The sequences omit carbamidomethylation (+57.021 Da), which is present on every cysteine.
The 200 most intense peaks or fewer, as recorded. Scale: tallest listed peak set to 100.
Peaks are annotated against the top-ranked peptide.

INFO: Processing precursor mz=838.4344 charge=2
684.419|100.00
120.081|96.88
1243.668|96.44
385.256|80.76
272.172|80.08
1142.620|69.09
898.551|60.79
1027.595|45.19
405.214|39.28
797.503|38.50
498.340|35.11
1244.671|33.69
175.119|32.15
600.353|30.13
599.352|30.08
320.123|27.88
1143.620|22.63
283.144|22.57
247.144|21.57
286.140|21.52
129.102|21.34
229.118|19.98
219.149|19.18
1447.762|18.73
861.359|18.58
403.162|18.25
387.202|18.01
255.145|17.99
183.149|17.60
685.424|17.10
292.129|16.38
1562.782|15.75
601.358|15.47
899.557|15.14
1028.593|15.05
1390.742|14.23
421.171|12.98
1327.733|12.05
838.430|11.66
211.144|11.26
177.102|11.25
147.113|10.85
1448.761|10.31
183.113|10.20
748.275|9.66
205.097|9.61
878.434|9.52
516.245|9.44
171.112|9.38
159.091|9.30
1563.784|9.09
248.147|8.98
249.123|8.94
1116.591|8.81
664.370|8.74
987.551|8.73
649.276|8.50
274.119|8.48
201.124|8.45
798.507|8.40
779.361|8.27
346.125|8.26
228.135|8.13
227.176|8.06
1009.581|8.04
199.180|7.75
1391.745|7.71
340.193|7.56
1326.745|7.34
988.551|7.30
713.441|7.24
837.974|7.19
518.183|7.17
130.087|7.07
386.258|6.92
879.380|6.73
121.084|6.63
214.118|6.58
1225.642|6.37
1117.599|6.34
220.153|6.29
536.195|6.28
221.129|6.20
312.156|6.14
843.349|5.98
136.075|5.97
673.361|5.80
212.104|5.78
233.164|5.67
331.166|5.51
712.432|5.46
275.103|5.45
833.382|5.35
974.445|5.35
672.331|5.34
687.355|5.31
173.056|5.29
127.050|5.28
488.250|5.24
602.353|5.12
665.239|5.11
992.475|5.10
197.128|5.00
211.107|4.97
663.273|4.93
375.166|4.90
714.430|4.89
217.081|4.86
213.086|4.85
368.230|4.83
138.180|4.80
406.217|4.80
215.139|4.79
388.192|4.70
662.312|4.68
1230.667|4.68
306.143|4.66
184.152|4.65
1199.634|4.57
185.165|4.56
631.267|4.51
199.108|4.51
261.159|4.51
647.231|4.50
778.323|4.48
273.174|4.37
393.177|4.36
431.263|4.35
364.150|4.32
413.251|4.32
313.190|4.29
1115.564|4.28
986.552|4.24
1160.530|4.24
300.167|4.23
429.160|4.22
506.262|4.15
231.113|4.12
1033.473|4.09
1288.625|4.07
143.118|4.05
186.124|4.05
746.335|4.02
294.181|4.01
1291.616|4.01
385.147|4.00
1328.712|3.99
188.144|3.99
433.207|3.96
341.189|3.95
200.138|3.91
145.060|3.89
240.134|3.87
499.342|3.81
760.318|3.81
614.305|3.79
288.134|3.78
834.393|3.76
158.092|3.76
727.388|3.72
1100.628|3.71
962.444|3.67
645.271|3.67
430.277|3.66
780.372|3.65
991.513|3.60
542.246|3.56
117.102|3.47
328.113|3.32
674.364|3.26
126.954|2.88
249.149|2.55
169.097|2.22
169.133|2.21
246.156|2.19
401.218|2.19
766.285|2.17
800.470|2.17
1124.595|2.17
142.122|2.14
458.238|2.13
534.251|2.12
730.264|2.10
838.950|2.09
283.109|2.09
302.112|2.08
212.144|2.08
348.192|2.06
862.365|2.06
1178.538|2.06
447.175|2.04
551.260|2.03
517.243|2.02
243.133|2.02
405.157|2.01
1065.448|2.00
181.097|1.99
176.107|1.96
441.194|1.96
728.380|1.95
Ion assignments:
- 175.119: y(1)
- 272.172: y(2)
- 385.256: y(3)
- 498.340: y(4)
- 684.419: y(5)
- 797.503: y(6)
- 898.551: y(7)
- 1027.595: y(8)
- 1142.620: y(9)
- 1243.668: y(10)
- 1390.742: y(11)
- 1447.762: y(12)
- 1562.782: y(13)
- 229.118: b(2)
- 286.140: b(3)
- 433.207: b(4)
- 534.251: b(5)
- 778.323: b(7)
- 879.380: b(8)
- 1178.538: b(10)
- 1291.616: b(11)
- 158.092: y(1)-NH3
- 255.145: y(2)-NH3
- 368.230: y(3)-NH3
- 1009.581: y(8)-H2O
- 687.355: y(11)-NH3++
- 211.107: b(2)-H2O
- 516.245: b(5)-H2O
- 631.267: b(6)-H2O
- 760.318: b(7)-H2O
- 861.359: b(8)-H2O
- 974.445: b(9)-H2O
- 1160.530: b(10)-H2O
- 201.124: a(2)
- 405.214: a(4)
- 506.262: a(5)
- 145.060: internal N(+0.98)G-CO
- 173.056: internal N(+0.98)G
- 177.102: internal GF-CO
- 183.149: internal LP-CO
- 197.128: internal TI-H2O
- 199.180: internal IL-CO
- 205.097: internal GF
- 211.144: internal LP
- 215.139: internal TI
- 217.081: internal TD
- 221.129: internal FT-CO
- 227.176: internal IL
- 231.113: internal FT-H2O
- 249.123: internal FT
- 288.134: internal GFT-H2O
- 306.143: internal GFT
- 320.123: internal N(+0.98)GF
- 328.113: internal TDE-H2O
- 346.125: internal TDE
- 364.150: internal FTD
- 401.218: internal TIW
- 421.171: internal N(+0.98)GFT
- 447.175: internal TDET
- 120.081: immonium F
- 159.091: immonium W
- 121.084: immonium F 13C
- 184.152: internal LP-CO 13C
- 273.174: y(2) 13C
- 386.258: y(3) 13C
- 406.217: a(4) 13C
- 499.342: y(4) 13C
- 685.424: y(5) 13C
- 798.507: y(6) 13C
- 862.365: b(8)-H2O 13C
- 899.557: y(7) 13C
- 1028.593: y(8) 13C
- 1143.620: y(9) 13C
- 1244.671: y(10) 13C
- 1391.745: y(11) 13C
- 1448.761: y(12) 13C
- 1563.784: y(13) 13C
Candidate: LN(+0.98)GFTDETIWILPR - 99%
Formula: C78H118N18O23
Error: -4.5 ppm
Cleavages seen: 13 of 13
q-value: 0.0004
Protein: Extracellular fatty acid-binding protein-like (LOC100232025, A0A674HBS9)
Protein positions: 184-197
Organism: Taeniopygia guttata
Observed mass: 1674.854 Da

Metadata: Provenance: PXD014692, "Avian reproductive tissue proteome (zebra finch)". Organism(s): Taeniopygia guttata. Sample conditions: run type: fraction series; extract: RIPA buffer protein extract, SDS-PAGE in-gel tryptic digest. Proteins were proteolysed with trypsin. Which instrument and fragmentation? Q Exactive and HCD.